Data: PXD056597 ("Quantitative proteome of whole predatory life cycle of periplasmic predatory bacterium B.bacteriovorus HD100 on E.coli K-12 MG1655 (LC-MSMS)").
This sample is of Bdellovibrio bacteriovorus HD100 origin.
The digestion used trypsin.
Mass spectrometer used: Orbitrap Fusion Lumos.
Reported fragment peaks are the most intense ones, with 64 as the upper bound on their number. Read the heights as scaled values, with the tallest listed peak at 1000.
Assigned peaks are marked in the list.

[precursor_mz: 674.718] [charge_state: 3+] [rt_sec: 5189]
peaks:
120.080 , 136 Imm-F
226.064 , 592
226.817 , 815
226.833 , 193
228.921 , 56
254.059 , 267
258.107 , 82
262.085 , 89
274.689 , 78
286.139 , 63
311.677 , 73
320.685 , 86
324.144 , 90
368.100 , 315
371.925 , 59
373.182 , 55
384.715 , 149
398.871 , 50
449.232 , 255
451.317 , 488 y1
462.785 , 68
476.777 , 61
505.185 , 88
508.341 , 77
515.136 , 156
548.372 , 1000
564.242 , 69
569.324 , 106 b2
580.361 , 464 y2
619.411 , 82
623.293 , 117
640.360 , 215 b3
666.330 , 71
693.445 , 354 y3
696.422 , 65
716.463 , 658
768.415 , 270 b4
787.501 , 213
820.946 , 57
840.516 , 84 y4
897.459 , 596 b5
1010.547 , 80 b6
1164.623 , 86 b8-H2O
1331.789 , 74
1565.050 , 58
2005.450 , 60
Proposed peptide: [TMTpro]-YTAQELATFLEK[TMTpro]
Probability correct: 0.99
Calculated monoisotopic mass: 2021.1330 Da | Explained intensity: 31% | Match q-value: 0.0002 | Protein: EF-hand domain-containing protein (Bd2414, Q6MKH7) | Position in protein: 89-100 | Protein's organism: Bdellovibrio bacteriovorus | Observed mass: 2021.132 Da | Residues the ladder does not order: Y1-T2, A7-T8